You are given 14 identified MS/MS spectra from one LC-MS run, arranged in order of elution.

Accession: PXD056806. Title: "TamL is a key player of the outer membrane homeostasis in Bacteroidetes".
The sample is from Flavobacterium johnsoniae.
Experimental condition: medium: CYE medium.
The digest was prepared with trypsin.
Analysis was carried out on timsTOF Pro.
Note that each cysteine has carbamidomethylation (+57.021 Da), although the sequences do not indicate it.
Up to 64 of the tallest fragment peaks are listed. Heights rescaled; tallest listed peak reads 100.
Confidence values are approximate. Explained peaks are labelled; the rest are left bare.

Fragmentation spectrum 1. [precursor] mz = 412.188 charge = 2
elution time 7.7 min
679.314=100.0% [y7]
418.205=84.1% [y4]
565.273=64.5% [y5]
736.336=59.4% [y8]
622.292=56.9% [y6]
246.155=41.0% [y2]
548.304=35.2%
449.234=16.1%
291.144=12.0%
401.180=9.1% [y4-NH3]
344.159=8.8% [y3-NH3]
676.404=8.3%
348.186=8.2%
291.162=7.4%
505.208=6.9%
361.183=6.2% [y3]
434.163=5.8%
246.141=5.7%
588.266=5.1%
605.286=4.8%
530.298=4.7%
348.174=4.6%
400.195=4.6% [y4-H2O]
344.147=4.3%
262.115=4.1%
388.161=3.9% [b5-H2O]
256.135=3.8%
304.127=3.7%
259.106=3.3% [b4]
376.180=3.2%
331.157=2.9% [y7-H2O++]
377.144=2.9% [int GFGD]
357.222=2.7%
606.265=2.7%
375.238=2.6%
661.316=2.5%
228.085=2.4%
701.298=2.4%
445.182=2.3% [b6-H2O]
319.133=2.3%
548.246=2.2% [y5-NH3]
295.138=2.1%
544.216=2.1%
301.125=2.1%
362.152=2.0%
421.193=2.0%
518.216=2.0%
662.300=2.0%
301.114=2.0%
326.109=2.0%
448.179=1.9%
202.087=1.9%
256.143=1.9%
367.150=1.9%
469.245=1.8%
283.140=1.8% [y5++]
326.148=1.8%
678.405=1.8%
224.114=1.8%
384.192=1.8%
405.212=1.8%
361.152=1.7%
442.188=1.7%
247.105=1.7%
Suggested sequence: SGGGFGDAR
Confidence in the match: 99%
Mods: none; Chemical formula: C33H50N12O13; Calculated monoisotopic mass: 822.3620 Da; Share of listed intensity explained: 69%; Cleavages seen: 7 of 8; Organism: Flavobacterium johnsoniae
Likely interfering peptide: FKVTGSGK (2+), giving 348.186 (y4) | 375.238 (b3) | 449.234 (y5) | 548.304 (y6)

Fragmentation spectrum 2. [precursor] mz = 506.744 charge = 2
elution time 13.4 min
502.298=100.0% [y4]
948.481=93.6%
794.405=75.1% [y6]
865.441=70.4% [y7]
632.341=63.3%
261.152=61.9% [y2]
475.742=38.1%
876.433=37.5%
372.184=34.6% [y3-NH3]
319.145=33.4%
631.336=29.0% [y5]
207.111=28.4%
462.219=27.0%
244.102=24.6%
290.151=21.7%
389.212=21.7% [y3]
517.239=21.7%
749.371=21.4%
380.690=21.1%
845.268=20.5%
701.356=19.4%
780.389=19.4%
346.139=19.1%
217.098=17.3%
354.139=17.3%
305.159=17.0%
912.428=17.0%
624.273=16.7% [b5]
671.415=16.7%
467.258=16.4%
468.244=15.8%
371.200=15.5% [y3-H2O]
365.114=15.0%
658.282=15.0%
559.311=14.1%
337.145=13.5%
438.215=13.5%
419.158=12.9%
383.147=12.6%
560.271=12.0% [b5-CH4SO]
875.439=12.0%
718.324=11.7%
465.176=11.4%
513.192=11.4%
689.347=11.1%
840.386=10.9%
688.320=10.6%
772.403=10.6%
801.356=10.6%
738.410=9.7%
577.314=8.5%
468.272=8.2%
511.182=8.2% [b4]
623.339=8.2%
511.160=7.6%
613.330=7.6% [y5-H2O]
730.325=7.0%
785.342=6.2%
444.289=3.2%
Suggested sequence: M[Oxidation]AYEIQNK
Confidence in the match: 99%
Mods: oxidation on M1; Chemical formula: C43H69N11O15S; Calculated monoisotopic mass: 1011.4695 Da; Share of listed intensity explained: 34%; Cleavages seen: 6 of 7; Organism: Flavobacterium johnsoniae

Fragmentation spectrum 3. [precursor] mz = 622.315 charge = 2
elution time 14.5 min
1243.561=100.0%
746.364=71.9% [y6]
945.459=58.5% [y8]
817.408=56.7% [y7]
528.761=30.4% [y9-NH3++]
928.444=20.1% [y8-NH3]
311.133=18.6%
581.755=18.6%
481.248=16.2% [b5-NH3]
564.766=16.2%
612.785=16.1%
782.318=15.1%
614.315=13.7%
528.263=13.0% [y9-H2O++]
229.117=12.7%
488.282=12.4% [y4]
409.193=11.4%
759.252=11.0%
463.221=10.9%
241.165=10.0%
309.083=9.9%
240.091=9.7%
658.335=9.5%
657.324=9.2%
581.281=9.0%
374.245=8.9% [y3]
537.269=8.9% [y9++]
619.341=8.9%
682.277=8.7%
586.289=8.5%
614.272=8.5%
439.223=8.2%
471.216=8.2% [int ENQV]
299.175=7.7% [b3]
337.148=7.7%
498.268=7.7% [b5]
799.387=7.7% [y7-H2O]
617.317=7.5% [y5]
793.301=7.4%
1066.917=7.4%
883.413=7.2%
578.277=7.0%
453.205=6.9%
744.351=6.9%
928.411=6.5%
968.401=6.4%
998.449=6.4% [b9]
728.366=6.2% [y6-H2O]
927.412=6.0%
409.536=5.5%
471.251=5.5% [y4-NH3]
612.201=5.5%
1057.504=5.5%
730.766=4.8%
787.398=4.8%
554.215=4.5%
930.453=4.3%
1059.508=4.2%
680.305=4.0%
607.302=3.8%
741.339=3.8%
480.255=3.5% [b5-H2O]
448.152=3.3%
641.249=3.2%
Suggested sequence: GLQQAEENQVK
Confidence in the match: 99%
Mods: none; Chemical formula: C51H86N16O20; Calculated monoisotopic mass: 1242.6204 Da; Share of listed intensity explained: 43%; Cleavages seen: 8 of 10; Organism: Flavobacterium johnsoniae

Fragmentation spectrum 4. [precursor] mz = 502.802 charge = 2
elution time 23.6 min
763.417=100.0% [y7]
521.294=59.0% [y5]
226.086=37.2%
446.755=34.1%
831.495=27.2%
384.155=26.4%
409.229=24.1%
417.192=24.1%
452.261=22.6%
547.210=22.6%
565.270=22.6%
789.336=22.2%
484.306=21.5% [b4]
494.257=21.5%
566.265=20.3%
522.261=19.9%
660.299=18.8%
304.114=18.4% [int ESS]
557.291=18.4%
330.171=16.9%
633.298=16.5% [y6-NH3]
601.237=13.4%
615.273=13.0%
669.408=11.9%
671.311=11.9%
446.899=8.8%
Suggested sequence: LKIESSLSK
Confidence in the match: 90%
Mods: none; Chemical formula: C44H81N11O15; Calculated monoisotopic mass: 1003.5914 Da; Share of listed intensity explained: 33%; Cleavages seen: 2 of 8; Organism: Flavobacterium johnsoniae

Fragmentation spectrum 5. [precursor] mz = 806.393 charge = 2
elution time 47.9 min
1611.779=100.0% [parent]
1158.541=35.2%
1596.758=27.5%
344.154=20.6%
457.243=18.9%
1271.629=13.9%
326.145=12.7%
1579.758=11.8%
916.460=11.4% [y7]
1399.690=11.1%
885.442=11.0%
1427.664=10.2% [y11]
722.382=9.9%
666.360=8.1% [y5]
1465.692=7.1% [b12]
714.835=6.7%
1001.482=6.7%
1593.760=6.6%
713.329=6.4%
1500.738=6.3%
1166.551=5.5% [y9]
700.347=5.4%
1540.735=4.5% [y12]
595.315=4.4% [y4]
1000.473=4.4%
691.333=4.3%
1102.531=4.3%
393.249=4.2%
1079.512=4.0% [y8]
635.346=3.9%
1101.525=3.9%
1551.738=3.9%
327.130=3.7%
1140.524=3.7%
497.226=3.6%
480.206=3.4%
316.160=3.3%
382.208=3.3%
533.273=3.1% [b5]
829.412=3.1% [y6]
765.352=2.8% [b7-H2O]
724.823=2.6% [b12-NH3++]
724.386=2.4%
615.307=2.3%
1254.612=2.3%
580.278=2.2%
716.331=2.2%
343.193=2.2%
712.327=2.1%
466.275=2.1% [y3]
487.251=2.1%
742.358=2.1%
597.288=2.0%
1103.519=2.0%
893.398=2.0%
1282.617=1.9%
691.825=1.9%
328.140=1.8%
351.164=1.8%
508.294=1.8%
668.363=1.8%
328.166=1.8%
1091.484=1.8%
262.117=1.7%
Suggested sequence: ALFNSYSYAEYRK
Confidence in the match: 90%
Mods: none; Chemical formula: C75H106N18O22; Calculated monoisotopic mass: 1610.7729 Da; Share of listed intensity explained: 36%; Cleavages seen: 10 of 12; Organism: Flavobacterium johnsoniae

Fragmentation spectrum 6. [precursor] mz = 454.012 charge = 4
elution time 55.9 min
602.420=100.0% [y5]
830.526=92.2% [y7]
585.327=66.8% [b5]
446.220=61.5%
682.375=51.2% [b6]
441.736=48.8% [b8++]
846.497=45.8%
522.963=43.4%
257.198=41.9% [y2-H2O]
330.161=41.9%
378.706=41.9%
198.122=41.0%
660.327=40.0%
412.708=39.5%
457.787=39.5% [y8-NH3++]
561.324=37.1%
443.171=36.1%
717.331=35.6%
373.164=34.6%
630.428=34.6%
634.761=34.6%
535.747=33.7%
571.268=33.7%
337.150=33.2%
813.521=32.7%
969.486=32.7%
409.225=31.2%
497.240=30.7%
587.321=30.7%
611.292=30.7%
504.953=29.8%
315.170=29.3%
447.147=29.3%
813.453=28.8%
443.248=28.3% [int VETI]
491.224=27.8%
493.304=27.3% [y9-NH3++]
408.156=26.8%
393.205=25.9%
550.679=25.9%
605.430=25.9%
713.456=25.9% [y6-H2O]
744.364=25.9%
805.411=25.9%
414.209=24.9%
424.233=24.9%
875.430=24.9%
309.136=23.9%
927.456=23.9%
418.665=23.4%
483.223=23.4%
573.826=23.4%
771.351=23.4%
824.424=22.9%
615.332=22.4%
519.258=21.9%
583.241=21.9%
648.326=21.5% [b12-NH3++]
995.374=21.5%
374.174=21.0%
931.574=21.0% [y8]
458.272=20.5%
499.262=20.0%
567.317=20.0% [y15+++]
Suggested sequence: IVKEDPEATVETIIKK
Confidence in the match: 90%
Mods: none; Chemical formula: C81H141N19O27; Calculated monoisotopic mass: 1812.0244 Da; Share of listed intensity explained: 27%; Cleavages seen: 6 of 15; Organism: Flavobacterium johnsoniae

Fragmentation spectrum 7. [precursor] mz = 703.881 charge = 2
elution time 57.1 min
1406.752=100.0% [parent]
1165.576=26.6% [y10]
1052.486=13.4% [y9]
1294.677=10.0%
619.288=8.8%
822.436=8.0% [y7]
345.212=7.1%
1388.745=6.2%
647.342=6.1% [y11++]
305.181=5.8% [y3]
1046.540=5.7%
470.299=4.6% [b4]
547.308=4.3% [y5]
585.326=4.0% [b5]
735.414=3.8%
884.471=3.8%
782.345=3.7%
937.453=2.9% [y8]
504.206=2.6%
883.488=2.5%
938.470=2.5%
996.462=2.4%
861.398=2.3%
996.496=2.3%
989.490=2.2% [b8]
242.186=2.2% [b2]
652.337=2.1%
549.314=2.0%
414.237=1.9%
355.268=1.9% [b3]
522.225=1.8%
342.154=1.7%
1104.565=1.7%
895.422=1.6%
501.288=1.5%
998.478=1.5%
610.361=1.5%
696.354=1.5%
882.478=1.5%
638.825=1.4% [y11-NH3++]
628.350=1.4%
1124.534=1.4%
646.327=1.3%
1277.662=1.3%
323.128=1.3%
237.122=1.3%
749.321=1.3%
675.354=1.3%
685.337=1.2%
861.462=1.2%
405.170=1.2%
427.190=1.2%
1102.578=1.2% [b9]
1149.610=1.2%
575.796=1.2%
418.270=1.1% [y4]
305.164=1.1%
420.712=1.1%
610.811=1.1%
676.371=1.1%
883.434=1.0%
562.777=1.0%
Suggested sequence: IKIDDFQEITGK
Confidence in the match: 99%
Mods: none; Chemical formula: C63H103N15O21; Calculated monoisotopic mass: 1405.7453 Da; Share of listed intensity explained: 63%; Cleavages seen: 8 of 11

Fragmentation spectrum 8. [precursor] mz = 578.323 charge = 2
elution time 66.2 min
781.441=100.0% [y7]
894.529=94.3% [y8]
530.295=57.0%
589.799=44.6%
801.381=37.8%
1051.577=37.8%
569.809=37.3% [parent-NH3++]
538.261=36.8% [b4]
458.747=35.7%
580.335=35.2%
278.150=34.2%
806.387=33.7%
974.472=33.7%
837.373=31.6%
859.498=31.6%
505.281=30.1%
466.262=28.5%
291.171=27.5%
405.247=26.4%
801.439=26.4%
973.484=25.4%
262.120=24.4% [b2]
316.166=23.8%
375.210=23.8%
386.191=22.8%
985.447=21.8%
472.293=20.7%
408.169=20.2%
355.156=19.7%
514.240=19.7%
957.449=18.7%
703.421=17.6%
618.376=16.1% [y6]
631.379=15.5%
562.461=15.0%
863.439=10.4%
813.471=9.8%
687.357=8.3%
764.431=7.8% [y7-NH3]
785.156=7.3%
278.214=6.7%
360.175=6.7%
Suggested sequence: NFIYIGTLSK
Confidence in the match: 90%
Mods: none; Chemical formula: C55H86N12O15; Calculated monoisotopic mass: 1154.6336 Da; Share of listed intensity explained: 27%; Cleavages seen: 3 of 9; Organism: Flavobacterium johnsoniae

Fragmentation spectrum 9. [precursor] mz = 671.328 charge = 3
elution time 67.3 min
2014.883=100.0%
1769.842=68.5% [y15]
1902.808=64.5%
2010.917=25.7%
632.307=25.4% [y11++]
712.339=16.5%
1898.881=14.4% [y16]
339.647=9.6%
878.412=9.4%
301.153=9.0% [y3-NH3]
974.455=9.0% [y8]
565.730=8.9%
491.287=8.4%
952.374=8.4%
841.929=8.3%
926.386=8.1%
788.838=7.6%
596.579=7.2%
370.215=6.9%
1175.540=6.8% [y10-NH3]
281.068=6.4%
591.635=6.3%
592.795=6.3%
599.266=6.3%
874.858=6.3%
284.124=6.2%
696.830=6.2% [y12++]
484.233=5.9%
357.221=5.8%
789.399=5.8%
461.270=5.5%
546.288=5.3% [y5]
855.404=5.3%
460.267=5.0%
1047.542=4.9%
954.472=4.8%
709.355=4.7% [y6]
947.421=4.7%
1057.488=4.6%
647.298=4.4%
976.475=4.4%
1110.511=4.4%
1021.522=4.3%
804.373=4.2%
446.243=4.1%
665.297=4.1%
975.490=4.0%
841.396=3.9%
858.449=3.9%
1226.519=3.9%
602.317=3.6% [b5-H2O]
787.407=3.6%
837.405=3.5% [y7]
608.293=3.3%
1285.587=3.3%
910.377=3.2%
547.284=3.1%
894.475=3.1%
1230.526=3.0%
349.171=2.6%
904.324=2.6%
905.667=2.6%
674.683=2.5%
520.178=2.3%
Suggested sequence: IELYTEAFAHQYDLGNK
Confidence in the match: 99%
Mods: none; Chemical formula: C92H134N22O29; Calculated monoisotopic mass: 2010.9687 Da; Share of listed intensity explained: 25%; Cleavages seen: 8 of 16; Organism: Flavobacterium johnsoniae
Likely interfering peptide: LHEFNSESILEISYSDK (3+), giving 349.171 (y3) | 599.266 (y5) | 841.396 (y7) | 954.472 (y8) | 1057.488 (b9)

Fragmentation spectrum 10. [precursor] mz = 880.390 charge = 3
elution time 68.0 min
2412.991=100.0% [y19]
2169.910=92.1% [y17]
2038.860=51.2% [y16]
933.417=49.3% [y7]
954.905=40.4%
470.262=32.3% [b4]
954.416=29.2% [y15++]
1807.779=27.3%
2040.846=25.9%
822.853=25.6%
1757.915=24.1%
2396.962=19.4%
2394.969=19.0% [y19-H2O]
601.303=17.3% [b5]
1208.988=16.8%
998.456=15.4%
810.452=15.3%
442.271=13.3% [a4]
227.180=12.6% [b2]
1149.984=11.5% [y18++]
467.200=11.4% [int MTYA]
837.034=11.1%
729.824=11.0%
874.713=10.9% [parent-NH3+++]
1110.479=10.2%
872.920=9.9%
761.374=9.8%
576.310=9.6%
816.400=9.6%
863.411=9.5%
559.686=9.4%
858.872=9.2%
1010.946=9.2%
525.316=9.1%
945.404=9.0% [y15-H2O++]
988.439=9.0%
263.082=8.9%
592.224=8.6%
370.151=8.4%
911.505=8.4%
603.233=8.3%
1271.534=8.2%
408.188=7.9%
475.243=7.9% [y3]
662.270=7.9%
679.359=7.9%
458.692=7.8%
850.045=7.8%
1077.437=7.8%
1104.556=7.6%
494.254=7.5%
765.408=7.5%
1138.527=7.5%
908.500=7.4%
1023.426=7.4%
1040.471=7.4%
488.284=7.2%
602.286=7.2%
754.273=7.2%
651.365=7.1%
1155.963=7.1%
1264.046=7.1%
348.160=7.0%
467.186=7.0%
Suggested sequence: ILNEMMTYADTM[Oxidation]YINTNEHYR
Confidence in the match: 90%
Mods: oxidation on M12; Chemical formula: C113H171N29O38S3; Calculated monoisotopic mass: 2638.1502 Da; Share of listed intensity explained: 46%; Cleavages seen: 7 of 20; Organism: Flavobacterium johnsoniae

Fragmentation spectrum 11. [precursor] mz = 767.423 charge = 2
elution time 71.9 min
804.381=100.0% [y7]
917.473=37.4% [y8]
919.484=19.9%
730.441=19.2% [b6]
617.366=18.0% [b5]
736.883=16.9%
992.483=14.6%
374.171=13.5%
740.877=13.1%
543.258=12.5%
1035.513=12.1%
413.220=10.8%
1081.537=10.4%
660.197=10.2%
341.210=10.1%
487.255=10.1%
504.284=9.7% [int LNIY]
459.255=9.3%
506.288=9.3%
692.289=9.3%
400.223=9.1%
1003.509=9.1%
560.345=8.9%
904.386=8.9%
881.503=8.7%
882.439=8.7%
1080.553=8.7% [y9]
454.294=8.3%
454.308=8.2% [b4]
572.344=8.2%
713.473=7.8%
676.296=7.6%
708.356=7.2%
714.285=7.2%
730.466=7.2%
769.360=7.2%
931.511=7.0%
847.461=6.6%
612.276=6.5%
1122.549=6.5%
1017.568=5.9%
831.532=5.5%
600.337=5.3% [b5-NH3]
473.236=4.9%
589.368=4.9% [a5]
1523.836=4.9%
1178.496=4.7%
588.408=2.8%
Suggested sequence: ILNIYLPEGYNPK
Confidence in the match: 90%
Mods: none; Chemical formula: C73H112N16O20; Calculated monoisotopic mass: 1532.8239 Da; Share of listed intensity explained: 38%; Cleavages seen: 3 of 12; Organism: Flavobacterium johnsoniae

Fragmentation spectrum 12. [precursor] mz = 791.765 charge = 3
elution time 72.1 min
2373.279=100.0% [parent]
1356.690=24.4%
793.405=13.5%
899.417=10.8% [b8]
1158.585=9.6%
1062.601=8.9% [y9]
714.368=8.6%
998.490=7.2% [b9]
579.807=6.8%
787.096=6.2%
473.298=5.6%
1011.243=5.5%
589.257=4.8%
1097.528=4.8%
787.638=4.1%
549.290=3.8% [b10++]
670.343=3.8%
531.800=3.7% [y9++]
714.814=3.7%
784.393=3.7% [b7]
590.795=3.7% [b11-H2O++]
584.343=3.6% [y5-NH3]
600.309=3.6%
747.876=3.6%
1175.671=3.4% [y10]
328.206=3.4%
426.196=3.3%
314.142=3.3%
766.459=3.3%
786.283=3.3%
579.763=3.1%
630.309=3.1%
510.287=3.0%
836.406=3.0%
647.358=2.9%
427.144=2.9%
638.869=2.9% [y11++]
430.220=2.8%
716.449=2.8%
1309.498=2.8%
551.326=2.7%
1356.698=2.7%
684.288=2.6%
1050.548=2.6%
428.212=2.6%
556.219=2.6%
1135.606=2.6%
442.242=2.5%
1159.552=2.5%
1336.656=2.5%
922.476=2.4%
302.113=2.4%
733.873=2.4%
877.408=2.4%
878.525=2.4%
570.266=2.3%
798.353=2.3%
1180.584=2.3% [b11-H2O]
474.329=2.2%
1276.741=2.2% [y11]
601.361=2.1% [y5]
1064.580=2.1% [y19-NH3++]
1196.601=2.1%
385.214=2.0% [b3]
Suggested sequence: DLRDANVDVVTIGQYLQPTKK
Confidence in the match: 90%
Mods: none; Chemical formula: C104H173N29O34; Calculated monoisotopic mass: 2372.2700 Da; Share of listed intensity explained: 45%; Cleavages seen: 8 of 20; Organism: Flavobacterium johnsoniae

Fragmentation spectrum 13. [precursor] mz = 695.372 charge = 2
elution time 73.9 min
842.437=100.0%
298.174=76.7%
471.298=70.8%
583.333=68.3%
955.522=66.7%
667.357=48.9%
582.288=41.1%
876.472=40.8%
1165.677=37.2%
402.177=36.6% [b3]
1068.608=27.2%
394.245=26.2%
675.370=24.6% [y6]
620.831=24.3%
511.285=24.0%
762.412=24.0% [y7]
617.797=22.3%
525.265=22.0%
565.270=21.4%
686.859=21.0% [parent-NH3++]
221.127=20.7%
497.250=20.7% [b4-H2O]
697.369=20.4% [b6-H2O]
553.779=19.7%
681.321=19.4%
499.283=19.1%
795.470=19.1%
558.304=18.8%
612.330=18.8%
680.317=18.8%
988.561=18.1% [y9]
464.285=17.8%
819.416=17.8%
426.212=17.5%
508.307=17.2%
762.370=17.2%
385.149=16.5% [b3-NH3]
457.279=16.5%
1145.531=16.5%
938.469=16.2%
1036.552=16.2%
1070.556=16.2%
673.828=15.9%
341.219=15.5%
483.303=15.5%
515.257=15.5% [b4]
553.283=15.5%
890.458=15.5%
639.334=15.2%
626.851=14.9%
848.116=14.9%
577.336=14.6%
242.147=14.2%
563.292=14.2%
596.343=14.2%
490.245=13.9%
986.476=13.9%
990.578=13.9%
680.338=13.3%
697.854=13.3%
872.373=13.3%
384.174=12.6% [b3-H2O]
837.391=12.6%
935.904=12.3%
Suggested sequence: WNTIISLVDNSK
Confidence in the match: 90%
Mods: none; Chemical formula: C62H100N16O20; Calculated monoisotopic mass: 1388.7300 Da; Share of listed intensity explained: 14%; Cleavages seen: 4 of 11; Organism: Flavobacterium johnsoniae

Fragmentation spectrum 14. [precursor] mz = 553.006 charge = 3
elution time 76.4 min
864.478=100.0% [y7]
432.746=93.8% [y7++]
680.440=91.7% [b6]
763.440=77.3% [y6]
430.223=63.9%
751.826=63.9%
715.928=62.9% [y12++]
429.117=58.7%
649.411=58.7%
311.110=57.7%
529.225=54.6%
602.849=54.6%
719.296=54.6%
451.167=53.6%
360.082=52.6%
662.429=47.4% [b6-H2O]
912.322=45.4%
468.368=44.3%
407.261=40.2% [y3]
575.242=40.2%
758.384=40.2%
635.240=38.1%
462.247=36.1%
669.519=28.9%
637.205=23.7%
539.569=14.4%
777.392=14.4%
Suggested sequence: ILRLPSLTDQIFIK
Confidence in the match: 90%
Mods: none; Chemical formula: C78H133N19O20; Calculated monoisotopic mass: 1655.9974 Da; Share of listed intensity explained: 36%; Cleavages seen: 5 of 13